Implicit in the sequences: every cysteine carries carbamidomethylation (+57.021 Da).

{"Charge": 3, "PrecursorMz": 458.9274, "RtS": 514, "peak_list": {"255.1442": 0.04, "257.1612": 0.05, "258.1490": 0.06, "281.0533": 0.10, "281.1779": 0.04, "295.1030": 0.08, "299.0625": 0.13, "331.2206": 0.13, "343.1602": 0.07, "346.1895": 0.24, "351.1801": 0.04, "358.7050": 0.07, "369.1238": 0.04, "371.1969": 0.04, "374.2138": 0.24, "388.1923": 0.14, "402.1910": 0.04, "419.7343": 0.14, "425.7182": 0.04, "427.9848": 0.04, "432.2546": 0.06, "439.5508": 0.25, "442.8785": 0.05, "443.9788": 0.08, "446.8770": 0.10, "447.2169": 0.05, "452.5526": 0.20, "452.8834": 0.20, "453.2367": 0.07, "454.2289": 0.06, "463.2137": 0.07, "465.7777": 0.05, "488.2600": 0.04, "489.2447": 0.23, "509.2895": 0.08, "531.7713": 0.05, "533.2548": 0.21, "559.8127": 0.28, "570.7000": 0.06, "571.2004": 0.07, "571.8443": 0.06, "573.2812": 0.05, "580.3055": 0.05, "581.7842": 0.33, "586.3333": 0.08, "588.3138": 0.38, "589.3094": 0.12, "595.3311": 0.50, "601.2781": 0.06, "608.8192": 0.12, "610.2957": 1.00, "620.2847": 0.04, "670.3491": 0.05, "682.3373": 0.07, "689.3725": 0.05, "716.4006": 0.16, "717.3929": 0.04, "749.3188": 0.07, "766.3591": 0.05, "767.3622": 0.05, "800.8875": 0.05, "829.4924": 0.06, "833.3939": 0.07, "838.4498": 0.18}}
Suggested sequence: GKATSTLKVDGAAR
Assignment confidence: 99%
Elemental formula: C57H103N19O20; Precursor error: -1.7 ppm; Cleavages seen: 9 of 13; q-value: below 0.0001; Protein match: DNA topoisomerase (ATP-hydrolyzing) (MXAN_2483, Q1D9H0); Stretches of unproven order: G1-K2, G11-R14
Matched peaks: 374.2138 y4, 489.2447 y5, 588.3138 y6, 716.4006 y7, 358.7050 y7²⁺, 829.4924 y8, 465.7777 y9²⁺, 509.2895 y10²⁺, 559.8127 y11²⁺, 595.3311 y12²⁺, 257.1612 b3, 586.3333 y12-H2O²⁺, 343.1602 internal VDGA

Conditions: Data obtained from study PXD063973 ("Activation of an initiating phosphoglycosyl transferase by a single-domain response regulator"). The sample was sourced from Myxococcus xanthus DK 1622. Conditions of this sample: strain: DK1622 background; material: cells. The protease here was trypsin. Precursors were fragmented using HCD; instrument: Orbitrap Exploris 480.